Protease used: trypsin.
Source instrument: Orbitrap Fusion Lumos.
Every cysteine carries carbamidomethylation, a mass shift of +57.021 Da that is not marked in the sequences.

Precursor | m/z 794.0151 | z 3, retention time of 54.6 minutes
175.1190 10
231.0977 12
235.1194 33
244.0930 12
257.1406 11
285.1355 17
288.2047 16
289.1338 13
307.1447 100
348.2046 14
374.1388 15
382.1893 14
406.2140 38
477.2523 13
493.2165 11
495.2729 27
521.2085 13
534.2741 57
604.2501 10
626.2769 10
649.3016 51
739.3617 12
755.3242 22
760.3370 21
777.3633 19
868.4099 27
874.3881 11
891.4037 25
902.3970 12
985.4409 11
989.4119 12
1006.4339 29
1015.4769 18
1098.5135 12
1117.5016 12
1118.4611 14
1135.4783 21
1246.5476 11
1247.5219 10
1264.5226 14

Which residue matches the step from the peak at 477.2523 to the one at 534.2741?
A gap of 57.0218 fits glycine (G), residue mass 57.0215.

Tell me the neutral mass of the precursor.
Using (m/z − 1.00728) × 3, the mass is 2379.023 Da.

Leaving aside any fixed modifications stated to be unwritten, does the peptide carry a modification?
Affirmative: oxidation on M6.

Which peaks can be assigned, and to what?
307.14 (y2) | 406.21 (y3) | 477.25 (y4) | 534.27 (y5) | 649.30 (y6) | 777.36 (y7) | 891.40 (y8) | 1006.43 (y9) | 1135.48 (y10) | 1264.52 (y11) | 348.20 (b3) | 495.27 (b4) | 739.36 (b6) | 868.41 (b7) | 1015.48 (b8) | 289.13 (y2-H2O) | 760.34 (y7-NH3) | 874.39 (y8-NH3) | 989.41 (y9-NH3) | 1118.46 (y10-NH3) | 1098.51 (b9-H2O) | 231.10 (internal TE) | 235.12 (internal PH) | 244.09 (internal QD) | 257.14 (internal HF-CO) | 285.14 (internal HF) | 374.14 (internal PM[+15.9949]E) | 382.19 (internal PHF) | 521.21 (internal FPM[+15.9949]E) | 626.28 (internal PHFPM[+15.9949]) | 755.32 (internal PHFPM[+15.9949]E)

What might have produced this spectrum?
IPHFPM[+15.9949]EFTEEDNQDGAVCK [high, 99%]

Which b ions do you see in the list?
b3, b4, b6, b7 and b8.

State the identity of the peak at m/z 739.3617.
That peak, m/z 739.3617, is b6: the first 6 residues (IPHFPM), charge 1+.

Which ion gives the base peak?
The ion observed at m/z 307.1447 is y2. It represents the last 2 residues (CK), charge 1+.

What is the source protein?
Clusterin (CLU, A0A6J2DAG9), residues 262 to 281.